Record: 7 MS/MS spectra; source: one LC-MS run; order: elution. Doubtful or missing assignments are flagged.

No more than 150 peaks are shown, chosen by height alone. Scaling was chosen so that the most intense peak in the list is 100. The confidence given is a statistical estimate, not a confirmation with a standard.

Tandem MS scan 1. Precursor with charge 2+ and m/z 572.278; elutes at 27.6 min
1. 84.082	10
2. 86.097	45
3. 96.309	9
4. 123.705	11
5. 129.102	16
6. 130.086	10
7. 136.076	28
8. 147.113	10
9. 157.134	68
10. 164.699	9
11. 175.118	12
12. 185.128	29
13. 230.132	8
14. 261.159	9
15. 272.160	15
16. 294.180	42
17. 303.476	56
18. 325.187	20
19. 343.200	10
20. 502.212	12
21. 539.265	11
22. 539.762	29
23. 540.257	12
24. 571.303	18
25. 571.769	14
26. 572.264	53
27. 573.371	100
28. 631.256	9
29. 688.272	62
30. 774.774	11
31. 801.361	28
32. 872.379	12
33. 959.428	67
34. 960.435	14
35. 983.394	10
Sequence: AISAIGEGC[+58.0055]HK
P(correct): 90%
From protein: FI07923p (Karybeta3, Q9VN44)
Fragment ions: 147.113 is y1; 502.212 is y4; 631.256 is y5; 688.272 is y6; 801.361 is y7; 872.379 is y8; 959.428 is y9; 185.128 is b2; 272.160 is b3; 343.200 is b4; 129.102 is y1-H2O; 130.086 is y1-NH3; 325.187 is b4-H2O; 157.134 is a2; 84.082 is immonium K-NH3; 86.097 is immonium L/I; 960.435 is y9 13C

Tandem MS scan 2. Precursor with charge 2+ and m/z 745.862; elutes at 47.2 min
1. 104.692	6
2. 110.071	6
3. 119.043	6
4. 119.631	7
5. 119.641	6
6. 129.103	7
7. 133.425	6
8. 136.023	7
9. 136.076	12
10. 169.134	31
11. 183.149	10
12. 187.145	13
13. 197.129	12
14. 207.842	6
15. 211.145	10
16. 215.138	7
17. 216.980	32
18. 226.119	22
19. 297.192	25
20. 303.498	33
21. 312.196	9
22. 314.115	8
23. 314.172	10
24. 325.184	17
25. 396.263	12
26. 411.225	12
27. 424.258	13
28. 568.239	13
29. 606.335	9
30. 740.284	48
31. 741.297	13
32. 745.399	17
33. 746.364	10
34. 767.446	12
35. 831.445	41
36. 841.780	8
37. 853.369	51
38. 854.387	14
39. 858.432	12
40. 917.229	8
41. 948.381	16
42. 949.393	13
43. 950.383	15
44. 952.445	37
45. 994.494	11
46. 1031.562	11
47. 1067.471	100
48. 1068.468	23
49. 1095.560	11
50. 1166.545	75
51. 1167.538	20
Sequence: AGPVVDVLGDEM[Dioxidation]TR
P(correct): 85%
Theoretical neutral mass: 1489.7083 Da
Intensity explained: 54%
Fragment ions: 568.239 is y4; 740.284 is y6; 853.369 is y7; 952.445 is y8; 1067.471 is y9; 1166.545 is y10; 226.119 is b3; 325.184 is b4; 424.258 is b5; 297.192 is a4; 396.263 is a5; 169.134 is int. PV-CO; 197.129 is int. PV; 314.172 is int. VVD; 411.225 is int. PVVD; 1068.468 is y9 13C

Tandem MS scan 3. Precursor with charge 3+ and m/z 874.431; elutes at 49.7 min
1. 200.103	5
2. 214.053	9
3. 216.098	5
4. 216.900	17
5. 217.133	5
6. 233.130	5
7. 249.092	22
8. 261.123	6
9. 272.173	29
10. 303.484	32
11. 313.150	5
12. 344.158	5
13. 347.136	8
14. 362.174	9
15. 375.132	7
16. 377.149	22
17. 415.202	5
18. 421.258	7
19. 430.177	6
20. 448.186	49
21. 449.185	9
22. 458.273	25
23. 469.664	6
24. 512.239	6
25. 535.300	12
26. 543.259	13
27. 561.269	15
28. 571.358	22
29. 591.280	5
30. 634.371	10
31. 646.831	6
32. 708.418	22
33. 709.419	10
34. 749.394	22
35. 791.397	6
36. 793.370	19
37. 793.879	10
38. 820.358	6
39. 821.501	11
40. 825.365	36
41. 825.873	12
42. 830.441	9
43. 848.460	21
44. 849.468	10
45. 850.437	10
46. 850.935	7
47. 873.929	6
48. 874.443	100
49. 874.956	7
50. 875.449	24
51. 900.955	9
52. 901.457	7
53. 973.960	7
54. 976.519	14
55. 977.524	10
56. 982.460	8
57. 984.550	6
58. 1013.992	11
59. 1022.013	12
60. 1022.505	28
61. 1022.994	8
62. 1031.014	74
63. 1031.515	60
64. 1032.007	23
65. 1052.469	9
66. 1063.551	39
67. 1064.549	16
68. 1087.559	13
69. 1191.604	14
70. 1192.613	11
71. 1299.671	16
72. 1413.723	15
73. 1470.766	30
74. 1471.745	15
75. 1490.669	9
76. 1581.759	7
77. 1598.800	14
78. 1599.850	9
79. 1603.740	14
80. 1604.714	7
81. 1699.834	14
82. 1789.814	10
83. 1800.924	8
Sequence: TM[Oxidation]QALPYTTQGNSNNYLHLSVPR
P(correct): 75%
Fragment ions: 272.173 is y2; 458.273 is y4; 571.358 is y5; 708.418 is y6; 821.501 is y7; 984.550 is y8; 1299.671 is y11; 1413.723 is y12; 1470.766 is y13; 1598.800 is y14; 1699.834 is y15; 850.437 is y15++; 1800.924 is y16; 900.955 is y16++; 1031.014 is y18++; 1087.559 is y19++; 249.092 is b2; 377.149 is b3; 448.186 is b4; 561.269 is b5; 1581.759 is y14-NH3; 791.397 is y14-NH3++; 973.960 is y17-NH3++; 1022.013 is y18-H2O++; 1022.505 is y18-NH3++; 313.150 is b3-CH4SO; 430.177 is b4-H2O; 543.259 is b5-H2O; 200.103 is int. QA; 233.130 is int. PY-CO; 261.123 is int. PY; 362.174 is int. PYT; 591.280 is int. PYTTQ; 449.185 is b4 13C; 709.419 is y6 13C; 850.935 is y15++ 13C; 901.457 is y16++ 13C; 1031.515 is y18++ 13C

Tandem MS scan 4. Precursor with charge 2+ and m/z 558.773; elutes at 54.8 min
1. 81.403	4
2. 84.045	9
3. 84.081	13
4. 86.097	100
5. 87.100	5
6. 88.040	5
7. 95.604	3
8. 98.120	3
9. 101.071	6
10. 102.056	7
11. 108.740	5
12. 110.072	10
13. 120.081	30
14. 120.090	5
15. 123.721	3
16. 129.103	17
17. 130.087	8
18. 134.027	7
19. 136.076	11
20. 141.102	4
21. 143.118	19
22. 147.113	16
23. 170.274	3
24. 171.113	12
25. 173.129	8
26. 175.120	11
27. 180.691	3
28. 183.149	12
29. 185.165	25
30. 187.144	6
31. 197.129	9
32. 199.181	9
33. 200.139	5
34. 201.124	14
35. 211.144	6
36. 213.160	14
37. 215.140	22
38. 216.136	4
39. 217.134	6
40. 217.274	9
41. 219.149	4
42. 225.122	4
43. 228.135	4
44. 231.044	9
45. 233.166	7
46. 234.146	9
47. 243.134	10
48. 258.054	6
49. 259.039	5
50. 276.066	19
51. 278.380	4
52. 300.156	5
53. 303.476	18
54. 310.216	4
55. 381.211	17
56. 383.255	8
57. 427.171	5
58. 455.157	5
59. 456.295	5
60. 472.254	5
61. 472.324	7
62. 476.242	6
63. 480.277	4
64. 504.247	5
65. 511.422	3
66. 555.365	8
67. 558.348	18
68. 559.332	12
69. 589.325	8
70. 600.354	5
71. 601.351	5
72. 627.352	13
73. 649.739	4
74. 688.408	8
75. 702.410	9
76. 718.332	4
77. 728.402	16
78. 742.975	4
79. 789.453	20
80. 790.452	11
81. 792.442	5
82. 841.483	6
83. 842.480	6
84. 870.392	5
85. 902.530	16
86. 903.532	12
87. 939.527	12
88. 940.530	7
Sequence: C[+58.0055]NLTFVFSK
P(correct): 90%
From protein: Ubiquitin-ribosomal protein eS31 fusion protein (RpS27A, P15357)
Fragment ions: 147.113 is y1; 234.146 is y2; 381.211 is y3; 627.352 is y5; 728.402 is y6; 841.483 is y7; 276.066 is b2; 129.103 is y1-H2O; 130.087 is y1-NH3; 216.136 is y2-H2O; 258.054 is b2-H2O; 259.039 is b2-NH3; 134.027 is a1; 84.081 is immonium K-NH3; 86.097 is immonium L/I; 120.081 is immonium F; 87.100 is immonium L/I 13C; 842.480 is y7 13C

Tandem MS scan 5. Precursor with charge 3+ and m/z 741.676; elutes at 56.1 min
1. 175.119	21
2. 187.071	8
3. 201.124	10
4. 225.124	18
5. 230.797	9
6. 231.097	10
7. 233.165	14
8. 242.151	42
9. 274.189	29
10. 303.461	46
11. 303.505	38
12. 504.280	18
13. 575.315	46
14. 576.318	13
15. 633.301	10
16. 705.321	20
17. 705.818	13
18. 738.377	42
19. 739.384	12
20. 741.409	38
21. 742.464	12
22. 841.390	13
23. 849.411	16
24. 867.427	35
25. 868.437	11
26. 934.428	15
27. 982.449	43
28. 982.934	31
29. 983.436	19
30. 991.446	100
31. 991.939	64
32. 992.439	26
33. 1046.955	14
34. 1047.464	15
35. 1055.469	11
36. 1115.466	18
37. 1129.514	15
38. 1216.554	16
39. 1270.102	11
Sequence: LQNSVQDLSSFDEYATEVR + a sodium ion in place of a proton (+21.982 Da) (site open)
P(correct): 90%
From protein: V-type proton ATPase subunit H (VhaSFD, Q9V3J1)
Fragment ions: 175.119 is y1; 274.189 is y2; 504.280 is y4; 575.315 is y5; 738.377 is y6; 867.427 is y7; 982.449 is y8; 1129.514 is y9; 1216.554 is y10; 934.428 is y16++; 991.446 is y17++; 1055.469 is y18++; 242.151 is b2; 849.411 is y7-H2O; 982.934 is y17-NH3++; 1046.955 is y18-NH3++; 225.124 is b2-NH3; 201.124 is int. LS; 231.097 is int. TE; 576.318 is y5 13C; 739.384 is y6 13C; 868.437 is y7 13C; 983.436 is y17-NH3++ 13C; 991.939 is y17++ 13C; 992.439 is y17++ 13C2; 1047.464 is y18-NH3++ 13C

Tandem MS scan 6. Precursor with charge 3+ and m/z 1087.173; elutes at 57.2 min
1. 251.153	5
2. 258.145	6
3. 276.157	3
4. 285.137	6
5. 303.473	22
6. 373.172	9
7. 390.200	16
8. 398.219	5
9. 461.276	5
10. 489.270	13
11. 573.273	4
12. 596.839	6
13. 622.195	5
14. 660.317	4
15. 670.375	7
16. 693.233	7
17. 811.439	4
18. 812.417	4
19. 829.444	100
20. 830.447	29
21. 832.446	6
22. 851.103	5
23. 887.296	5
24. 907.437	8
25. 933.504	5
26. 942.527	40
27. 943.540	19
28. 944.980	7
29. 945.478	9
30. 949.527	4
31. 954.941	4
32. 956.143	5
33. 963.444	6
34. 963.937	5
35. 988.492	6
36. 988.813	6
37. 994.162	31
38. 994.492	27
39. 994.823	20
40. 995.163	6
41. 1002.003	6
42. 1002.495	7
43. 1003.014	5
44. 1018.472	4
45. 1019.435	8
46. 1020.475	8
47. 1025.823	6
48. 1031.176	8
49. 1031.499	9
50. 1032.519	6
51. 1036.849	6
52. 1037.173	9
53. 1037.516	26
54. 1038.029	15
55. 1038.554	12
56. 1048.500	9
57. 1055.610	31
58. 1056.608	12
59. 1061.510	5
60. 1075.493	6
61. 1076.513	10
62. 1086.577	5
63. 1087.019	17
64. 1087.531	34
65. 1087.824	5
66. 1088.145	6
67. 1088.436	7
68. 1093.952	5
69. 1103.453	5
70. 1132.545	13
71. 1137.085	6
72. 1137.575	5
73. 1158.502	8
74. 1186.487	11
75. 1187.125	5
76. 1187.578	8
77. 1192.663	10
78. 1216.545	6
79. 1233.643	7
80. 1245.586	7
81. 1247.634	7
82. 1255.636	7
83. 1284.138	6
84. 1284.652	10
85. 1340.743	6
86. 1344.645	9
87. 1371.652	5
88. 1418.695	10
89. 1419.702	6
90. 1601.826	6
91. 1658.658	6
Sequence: C[+47.9847]QGGNNAGHTVVANGTEFDFHLLPSGVVNEK
P(correct): 35%
Fragment ions: 276.157 is y2; 390.200 is y3; 489.270 is y4; 829.444 is y8; 942.527 is y9; 1055.610 is y10; 1192.663 is y11; 596.839 is y11++; 670.375 is y12++; 1601.826 is y14; 944.980 is y17++; 1002.003 is y18++; 1037.516 is y19++; 1187.125 is y22++; 1255.636 is y23++; 1284.138 is y24++; 994.162 is y29+++; 1036.849 is y30+++; 622.195 is b6; 693.233 is b7; 887.296 is b9; 1186.487 is b12; 1658.658 is b17; 258.145 is y2-H2O; 373.172 is y3-NH3; 811.439 is y8-H2O; 812.417 is y8-NH3; 1093.952 is b21-H2O++; 1158.502 is a12; 251.153 is int. HL; 285.137 is int. FH; 398.219 is int. FHL; 830.447 is y8 13C; 945.478 is y17++ 13C; 994.492 is y29+++ 13C; 994.823 is y29+++ 13C2; 995.163 is y29+++ 13C3; 1056.608 is y10 13C

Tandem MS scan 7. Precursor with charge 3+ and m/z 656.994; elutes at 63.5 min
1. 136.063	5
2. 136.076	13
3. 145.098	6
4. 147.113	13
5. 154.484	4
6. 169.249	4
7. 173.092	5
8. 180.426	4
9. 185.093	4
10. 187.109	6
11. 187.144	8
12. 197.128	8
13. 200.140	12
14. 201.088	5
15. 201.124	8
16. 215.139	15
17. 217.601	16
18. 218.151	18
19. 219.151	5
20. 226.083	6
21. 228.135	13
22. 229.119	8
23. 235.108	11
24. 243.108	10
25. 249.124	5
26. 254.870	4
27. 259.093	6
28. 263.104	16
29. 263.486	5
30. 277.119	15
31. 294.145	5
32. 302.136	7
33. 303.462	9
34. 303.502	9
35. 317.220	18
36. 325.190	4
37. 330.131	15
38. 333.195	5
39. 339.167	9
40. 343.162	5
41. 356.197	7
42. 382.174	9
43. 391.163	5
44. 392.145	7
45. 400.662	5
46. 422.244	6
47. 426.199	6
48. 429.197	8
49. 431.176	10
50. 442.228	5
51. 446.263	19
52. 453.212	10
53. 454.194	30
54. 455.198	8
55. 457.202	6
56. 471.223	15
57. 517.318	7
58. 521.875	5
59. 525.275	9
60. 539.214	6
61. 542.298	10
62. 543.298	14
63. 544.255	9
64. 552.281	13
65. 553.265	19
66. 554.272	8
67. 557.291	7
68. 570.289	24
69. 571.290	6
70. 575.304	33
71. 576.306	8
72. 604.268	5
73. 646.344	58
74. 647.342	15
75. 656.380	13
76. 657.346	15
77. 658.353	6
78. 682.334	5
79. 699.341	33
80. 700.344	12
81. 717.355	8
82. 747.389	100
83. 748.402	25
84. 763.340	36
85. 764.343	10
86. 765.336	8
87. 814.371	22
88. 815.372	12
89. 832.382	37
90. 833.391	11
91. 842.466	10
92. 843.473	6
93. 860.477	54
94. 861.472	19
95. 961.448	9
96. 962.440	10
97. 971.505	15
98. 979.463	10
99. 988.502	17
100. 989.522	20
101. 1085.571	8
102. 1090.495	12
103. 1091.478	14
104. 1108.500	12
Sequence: QNLDVFDFELTAEEVAK picked at isotope +1
P(correct): 99%
Theoretical neutral mass: 1966.9524 Da
Intensity explained: 76%
From protein: LD24679p (Ar5, Q9VHX4)
Fragment ions: 147.113 is y1; 218.151 is y2; 317.220 is y3; 446.263 is y4; 575.304 is y5; 646.344 is y6; 747.389 is y7; 860.477 is y8; 989.522 is y9; 243.108 is b2; 356.197 is b3; 471.223 is b4; 570.289 is b5; 717.355 is b6; 832.382 is b7; 979.463 is b8; 1108.500 is b9; 200.140 is y2-H2O; 201.124 is y2-NH3; 557.291 is y5-H2O; 842.466 is y8-H2O; 971.505 is y9-H2O; 226.083 is b2-NH3; 339.167 is b3-NH3; 453.212 is b4-H2O; 454.194 is b4-NH3; 552.281 is b5-H2O; 553.265 is b5-NH3; 699.341 is b6-H2O; 814.371 is b7-H2O; 961.448 is b8-H2O; 962.440 is b8-NH3; 1090.495 is b9-H2O; 1091.478 is b9-NH3; 542.298 is a5; 145.098 is int. TA-CO; 173.092 is int. TA; 187.144 is int. LT-CO; 197.128 is int. LT-H2O; 201.088 is int. AE; 215.139 is int. LT; 228.135 is int. NL; 229.119 is int. LD; 235.108 is int. FD-CO; 249.124 is int. FE-CO; 259.093 is int. EE; 263.104 is int. FD; 277.119 is int. FE; 302.136 is int. TAE; 330.131 is int. AEE; 343.162 is int. NLD; 392.145 is int. DFE; 429.197 is int. AEEV; 431.176 is int. TAEE; 442.228 is int. NLDV; 539.214 is int. FDFE; 455.198 is b4-NH3 13C; 543.298 is a5 13C; 554.272 is b5-NH3 13C; 571.290 is b5 13C; 576.306 is y5 13C; 647.342 is y6 13C; 700.344 is b6-H2O 13C; 815.372 is b7-H2O 13C; 833.391 is b7 13C; 843.473 is y8-H2O 13C; 861.472 is y8 13C

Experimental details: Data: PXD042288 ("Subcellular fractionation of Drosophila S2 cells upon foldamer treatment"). In terms of species, the sample is from Drosophila melanogaster. Sample details: material: cultured cells; medium: Schneider's Drosophila medium; time: 48 h. The digest was prepared with trypsin. Instrument and fragmentation method: Q Exactive HF, HCD.